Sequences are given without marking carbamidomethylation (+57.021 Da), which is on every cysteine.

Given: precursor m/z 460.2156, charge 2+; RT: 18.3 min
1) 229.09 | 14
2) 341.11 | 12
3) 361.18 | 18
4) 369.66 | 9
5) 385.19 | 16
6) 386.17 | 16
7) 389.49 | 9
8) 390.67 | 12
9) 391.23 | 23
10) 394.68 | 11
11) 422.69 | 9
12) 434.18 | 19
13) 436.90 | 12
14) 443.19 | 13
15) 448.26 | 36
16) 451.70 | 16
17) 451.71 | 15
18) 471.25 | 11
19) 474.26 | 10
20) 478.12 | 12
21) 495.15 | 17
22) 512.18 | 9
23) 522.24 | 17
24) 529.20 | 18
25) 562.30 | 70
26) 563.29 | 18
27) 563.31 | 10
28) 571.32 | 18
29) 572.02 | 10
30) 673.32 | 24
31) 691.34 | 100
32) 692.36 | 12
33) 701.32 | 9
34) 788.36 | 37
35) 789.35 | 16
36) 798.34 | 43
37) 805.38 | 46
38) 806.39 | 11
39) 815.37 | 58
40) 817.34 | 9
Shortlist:
  NNENGPFK, 0.99
Modified residues: none | Error: -3.1 ppm | Share of listed intensity explained: 49% | Cleavages seen: 5 of 7 | From protein: 2-aminoethylphosphonate--pyruvate transaminase (NEF87_002045, A0ABY6HQH5) | Protein positions: 310-317 | Protein's organism: Candidatus Lokiarchaeum
Peaks accounted for: 229.09 = b2, 341.11 = b3-NH3, 391.23 = y3, 394.68 = y7-NH3^2, 448.26 = y4, 451.70 = parent-NH3^2, 512.18 = b5-NH3, 529.20 = b5, 562.30 = y5, 673.32 = y6-H2O, 691.34 = y6, 788.36 = y7-NH3, 805.38 = y7

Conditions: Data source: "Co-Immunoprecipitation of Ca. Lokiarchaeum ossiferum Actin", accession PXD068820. Sample: Candidatus Lokiarchaeum ossiferum. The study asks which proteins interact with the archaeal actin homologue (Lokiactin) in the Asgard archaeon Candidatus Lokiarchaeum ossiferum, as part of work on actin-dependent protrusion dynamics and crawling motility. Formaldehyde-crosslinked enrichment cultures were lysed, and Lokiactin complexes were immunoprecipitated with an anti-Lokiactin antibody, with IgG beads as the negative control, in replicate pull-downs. Conditions of this sample: material: formaldehyde-crosslinked cell lysate; treatment: IgG beads (control); extract: immunoprecipitation, on-bead digest. Protease for the digest: trypsin. The measurements were made on timsTOF HT.